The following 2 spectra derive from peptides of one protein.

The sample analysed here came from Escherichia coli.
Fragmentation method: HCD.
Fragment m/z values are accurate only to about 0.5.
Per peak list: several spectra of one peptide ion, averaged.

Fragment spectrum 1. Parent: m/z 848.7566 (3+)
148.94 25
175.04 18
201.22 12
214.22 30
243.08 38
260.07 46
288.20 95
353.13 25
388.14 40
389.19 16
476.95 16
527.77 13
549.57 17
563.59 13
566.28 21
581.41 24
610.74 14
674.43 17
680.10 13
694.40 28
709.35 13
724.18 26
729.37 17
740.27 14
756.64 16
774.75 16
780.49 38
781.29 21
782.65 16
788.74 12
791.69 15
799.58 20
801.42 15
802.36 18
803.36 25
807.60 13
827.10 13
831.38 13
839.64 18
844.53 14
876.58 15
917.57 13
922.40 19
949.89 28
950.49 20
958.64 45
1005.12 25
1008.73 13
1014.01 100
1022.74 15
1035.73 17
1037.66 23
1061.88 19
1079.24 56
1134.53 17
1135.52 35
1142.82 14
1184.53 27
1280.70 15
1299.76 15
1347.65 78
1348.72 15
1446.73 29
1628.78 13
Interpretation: MQQLQQNNIVYFDLDKYDIR, 99%
Labelled peaks: 175.04: y1, 243.08: b2-NH3, 260.07: b2, 288.20: y2, 388.14: b3, 566.28: y4, 674.43: y10^2+, 694.40: y5, 724.18: y11^2+, 729.37: a6, 740.27: b6-NH3, 780.49: y12^2+, 922.40: y7, 958.64: y15^2+, 1022.74: y16^2+, 1037.66: y8, 1079.24: y17^2+, 1184.53: y9, 1347.65: y10, 1348.72: y10 M+1, 1446.73: y11

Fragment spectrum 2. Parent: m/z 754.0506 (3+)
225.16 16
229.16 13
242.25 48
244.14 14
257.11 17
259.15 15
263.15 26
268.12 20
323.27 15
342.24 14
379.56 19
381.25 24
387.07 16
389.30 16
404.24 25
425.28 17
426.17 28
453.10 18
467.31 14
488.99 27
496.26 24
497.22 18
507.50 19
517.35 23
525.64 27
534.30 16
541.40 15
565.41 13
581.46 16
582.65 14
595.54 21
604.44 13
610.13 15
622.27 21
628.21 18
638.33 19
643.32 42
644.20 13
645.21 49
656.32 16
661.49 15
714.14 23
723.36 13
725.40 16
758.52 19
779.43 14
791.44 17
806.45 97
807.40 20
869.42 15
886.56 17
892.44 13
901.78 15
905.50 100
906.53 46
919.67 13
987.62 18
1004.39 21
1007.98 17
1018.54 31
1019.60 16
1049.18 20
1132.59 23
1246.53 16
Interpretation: LQM(+15.99)QQLQQNNIVYFDL(+6.02)DK, 99%
Labelled peaks: 225.16: b2-NH3, 242.25: b2, 244.14: y2-H2O, 381.25: y3, 389.30: b3, 496.26: y4, 517.35: b4, 622.27: b10^2+, 643.32: y5, 644.20: y5 M+1, 645.21: b5, 758.52: b6, 806.45: y6, 807.40: y6 M+1, 869.42: b7-NH3, 886.56: b7, 905.50: y7, 906.53: y7 M+1, 1018.54: y8, 1019.60: y8 M+1, 1132.59: y9

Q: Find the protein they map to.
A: Peptidoglycan-associated lipoprotein (pal, P0A912).

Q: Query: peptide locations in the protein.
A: LQMQQLQQNNIVYFDLDK (60-77), MQQLQQNNIVYFDLDKYDIR (62-81).

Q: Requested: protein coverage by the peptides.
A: Sequence coverage is 13% (22 of 173 residues).